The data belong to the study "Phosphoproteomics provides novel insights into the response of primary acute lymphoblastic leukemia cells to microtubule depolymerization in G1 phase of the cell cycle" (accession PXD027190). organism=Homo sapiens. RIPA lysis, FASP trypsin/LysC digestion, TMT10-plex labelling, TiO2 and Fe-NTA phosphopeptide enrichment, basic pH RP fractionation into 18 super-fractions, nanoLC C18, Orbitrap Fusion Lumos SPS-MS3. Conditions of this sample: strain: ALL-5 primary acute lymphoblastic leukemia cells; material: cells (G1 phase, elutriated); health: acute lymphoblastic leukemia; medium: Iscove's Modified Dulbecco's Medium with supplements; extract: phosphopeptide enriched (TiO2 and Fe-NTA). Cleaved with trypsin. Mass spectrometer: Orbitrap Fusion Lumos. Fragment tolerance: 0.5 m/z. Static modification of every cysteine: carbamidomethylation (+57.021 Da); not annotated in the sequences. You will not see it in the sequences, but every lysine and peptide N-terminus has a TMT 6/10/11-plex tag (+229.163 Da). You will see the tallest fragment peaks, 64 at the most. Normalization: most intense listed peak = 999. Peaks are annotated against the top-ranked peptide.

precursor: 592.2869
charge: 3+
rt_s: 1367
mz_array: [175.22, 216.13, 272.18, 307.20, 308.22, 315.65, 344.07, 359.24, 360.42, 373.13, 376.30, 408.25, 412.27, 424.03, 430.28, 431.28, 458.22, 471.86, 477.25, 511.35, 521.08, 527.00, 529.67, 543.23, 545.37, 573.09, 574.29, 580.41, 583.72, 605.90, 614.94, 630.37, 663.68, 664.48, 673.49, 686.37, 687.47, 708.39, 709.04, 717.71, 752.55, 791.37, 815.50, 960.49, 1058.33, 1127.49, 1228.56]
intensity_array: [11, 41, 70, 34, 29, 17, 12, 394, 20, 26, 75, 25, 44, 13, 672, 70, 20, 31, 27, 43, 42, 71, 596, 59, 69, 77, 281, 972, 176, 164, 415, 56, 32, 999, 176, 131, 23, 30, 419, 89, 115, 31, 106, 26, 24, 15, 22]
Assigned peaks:
  175.22 y1
  272.18 y2
  359.24 y3 or b1
  412.27 y4-H2O
  430.28 y4
  431.28 y4 M+1
  458.22 b2
  471.86 y8-H2O++
  511.35 y5-H2O
  529.67 b6++
  545.37 y9++
  614.94 b8-H2O++
  630.37 y6
  664.48 b9-H2O++
  673.49 b9++
  686.37 b4
  687.47 b4 M+1
  709.04 y12++ or b10++
  752.55 b11++
  815.50 b5
  960.49 y8
  1127.49 b7-H2O
  1228.56 b8-H2O
Suggested sequence: EVEVEY[+79.9663]STVASPR [very likely]; else EVEVEYS[+79.9663]TVASPR [long shot]
Modified residues: phosphorylation on Y6
Molecular formula: C71[13C]4H121N17[15N]O29P
Bonds covered: 8 of 12
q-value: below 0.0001
From protein: CMRF35-like molecule 8 (CD300A, Q9UGN4)
Residues: 250-262
Species: Homo sapiens
Observed mass: 1773.839 Da
Order not fixed by the main ion series: E1-V2, E3-V4, T8-V9, A10-S11